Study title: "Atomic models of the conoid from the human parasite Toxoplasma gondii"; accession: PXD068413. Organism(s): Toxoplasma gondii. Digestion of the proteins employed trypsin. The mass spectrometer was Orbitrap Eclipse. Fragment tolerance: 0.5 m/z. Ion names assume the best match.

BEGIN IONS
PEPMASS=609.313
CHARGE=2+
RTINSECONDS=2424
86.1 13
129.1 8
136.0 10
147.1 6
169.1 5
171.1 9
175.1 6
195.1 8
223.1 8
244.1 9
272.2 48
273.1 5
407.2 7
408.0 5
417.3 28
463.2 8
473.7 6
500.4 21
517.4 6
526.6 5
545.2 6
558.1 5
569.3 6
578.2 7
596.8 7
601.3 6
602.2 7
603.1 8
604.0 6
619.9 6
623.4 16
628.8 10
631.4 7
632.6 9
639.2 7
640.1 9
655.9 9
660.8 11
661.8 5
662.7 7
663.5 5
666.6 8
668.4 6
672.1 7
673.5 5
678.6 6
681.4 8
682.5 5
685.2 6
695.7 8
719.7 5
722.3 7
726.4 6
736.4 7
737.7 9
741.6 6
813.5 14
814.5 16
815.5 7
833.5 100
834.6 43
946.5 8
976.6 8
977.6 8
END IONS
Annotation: imm. L/I at 86.1, y1-H2O at 129.1, y1 at 147.1, a3 at 244.1, b3 at 272.2, y8++ at 417.3, y5 at 463.2, y6 at 623.4, y7 at 736.4, a8 at 814.5, y8 at 833.5, y8 isotope at 834.6, y9 at 946.5
Likeliest peptide: GDVLPLC(cam)SSAAK
Est. probability: 50%
Competing matches: GDVLPIC(cam)SSAAK [50%]
Leucine and isoleucine cannot be told apart here.